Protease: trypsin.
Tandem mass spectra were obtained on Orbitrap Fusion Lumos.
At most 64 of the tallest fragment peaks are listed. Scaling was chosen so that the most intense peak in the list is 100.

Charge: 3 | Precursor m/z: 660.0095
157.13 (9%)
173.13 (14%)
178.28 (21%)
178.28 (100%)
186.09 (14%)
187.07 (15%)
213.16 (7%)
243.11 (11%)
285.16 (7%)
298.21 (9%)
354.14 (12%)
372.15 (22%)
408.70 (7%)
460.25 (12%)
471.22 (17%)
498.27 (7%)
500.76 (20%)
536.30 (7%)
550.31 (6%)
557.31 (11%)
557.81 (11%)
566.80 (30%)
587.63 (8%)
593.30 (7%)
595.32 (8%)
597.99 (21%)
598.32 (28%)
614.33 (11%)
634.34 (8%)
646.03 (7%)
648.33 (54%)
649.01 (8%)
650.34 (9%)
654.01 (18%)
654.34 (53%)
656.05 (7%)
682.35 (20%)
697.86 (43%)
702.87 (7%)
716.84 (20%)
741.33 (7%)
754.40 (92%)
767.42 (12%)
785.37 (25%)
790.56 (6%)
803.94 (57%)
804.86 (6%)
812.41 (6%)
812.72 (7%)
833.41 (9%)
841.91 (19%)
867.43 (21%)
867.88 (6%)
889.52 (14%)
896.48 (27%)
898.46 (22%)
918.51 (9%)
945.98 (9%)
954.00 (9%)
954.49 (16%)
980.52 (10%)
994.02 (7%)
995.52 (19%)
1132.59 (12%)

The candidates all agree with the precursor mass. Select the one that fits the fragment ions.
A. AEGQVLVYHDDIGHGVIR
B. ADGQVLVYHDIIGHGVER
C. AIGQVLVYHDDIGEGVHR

Answer: B (ADGQVLVYHDIIGHGVER). Compare the matched b and y ions: 2 for A, 16 for B and 3 for C.

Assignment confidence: 0.99
Labelled peaks:
ion	m/z
internal-GQ	186.09
b2	187.07
internal-VL	213.16
internal-GQV	285.16
b4-H2O	354.14
b4	372.15
y4	460.25
b5	471.22
y9²⁺	498.27
y10²⁺	566.80
y16³⁺	597.99
y16³⁺ M+1	598.32
y11²⁺	648.33
parent-H2O³⁺	654.01
y6	654.34
b13-H2O²⁺	682.35
y12²⁺	697.86
y13²⁺	754.40
y7	767.42
y14²⁺	803.94
y16²⁺	896.48
y17²⁺	954.00
y17²⁺ M+1	954.49
y9	995.52
y10	1132.59